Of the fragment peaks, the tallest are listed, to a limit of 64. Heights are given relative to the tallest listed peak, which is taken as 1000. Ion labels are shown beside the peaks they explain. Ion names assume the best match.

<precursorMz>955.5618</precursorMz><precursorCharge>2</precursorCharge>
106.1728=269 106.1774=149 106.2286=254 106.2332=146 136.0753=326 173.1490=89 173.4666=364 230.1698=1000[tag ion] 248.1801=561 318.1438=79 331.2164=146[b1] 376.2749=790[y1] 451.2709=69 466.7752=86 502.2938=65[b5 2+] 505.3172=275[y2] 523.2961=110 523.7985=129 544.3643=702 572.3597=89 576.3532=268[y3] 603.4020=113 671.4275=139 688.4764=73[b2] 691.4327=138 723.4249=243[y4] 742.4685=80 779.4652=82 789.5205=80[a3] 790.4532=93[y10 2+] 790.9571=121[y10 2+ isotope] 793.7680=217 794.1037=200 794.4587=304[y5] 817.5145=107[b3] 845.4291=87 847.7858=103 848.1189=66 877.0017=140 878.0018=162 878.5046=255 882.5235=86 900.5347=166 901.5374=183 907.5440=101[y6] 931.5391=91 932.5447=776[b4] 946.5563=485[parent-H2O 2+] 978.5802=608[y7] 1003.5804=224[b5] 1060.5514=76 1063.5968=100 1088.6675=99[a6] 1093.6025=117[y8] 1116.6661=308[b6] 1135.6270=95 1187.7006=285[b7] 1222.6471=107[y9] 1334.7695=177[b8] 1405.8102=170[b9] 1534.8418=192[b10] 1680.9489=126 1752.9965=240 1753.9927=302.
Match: [TMT6plex]-TK[TMT6plex]EDAIAFAEK[TMT6plex] - very strong
Molecular formula: C78[13C]12H147N16[15N]3O25
Calculated monoisotopic mass: 1909.1129 Da
Precursor error: -2.0 ppm
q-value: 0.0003
Protein match: NADH dehydrogenase [ubiquinone] iron-sulfur protein 4, mitochondrial (CTHT_0039340, G0S3Y7)
Organism: Chaetomium thermophilum
Precursor neutral mass: 1909.109 Da

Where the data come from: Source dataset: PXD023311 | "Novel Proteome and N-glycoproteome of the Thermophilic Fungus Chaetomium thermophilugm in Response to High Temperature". Species: Thermochaetoides thermophila. The sample: strain: CGMCC 3.17990; material: mycelium; medium: CCM medium; time: 3 days growth; temperature: 30, 50 and 55 °C mixed in one TMT set; fraction: 18. Proteins were cut into peptides with trypsin. These are HCD spectra acquired on Q Exactive Plus.